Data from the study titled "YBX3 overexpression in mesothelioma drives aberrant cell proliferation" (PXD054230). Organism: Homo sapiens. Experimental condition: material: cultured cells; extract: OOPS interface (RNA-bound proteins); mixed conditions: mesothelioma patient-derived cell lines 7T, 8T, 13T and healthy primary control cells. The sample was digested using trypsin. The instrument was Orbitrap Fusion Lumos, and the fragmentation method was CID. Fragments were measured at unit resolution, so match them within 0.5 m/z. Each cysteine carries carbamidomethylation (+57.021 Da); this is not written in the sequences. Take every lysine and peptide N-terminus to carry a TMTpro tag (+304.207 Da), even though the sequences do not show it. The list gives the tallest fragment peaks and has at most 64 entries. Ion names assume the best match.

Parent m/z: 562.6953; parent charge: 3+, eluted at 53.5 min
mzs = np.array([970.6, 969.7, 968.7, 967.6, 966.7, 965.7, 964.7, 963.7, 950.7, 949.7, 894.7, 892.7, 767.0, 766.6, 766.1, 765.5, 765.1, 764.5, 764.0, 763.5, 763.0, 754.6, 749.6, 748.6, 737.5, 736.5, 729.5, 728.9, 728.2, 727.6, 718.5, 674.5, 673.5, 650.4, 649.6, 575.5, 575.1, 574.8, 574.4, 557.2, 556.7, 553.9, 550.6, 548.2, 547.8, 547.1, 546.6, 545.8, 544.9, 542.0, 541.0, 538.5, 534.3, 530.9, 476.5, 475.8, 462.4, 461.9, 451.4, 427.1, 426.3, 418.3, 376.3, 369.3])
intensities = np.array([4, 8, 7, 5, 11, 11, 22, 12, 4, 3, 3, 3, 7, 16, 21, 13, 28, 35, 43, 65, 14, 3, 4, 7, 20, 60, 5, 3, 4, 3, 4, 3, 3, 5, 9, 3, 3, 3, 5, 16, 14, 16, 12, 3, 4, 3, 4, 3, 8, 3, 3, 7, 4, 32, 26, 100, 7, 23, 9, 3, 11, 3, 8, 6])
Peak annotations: y1 451.4; y4 736.5; y5^2 418.3; y6 949.7; b2^2 426.3; b3 950.7; parent-H2O^3 556.7
ID: KNVPTSK
Est. probability: 98%
Runners-up: none
Molecular formula: C57[13C]21H135N13[15N]6O20
Theoretical neutral mass: 1685.0657 Da
Precursor mass error: -1.0 ppm
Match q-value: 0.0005
Protein: Small ribosomal subunit protein uS9m (MRPS9, P82933)
Organism: Homo sapiens
Precursor neutral mass: 1685.064 Da
Stretches of unproven order: P4-S6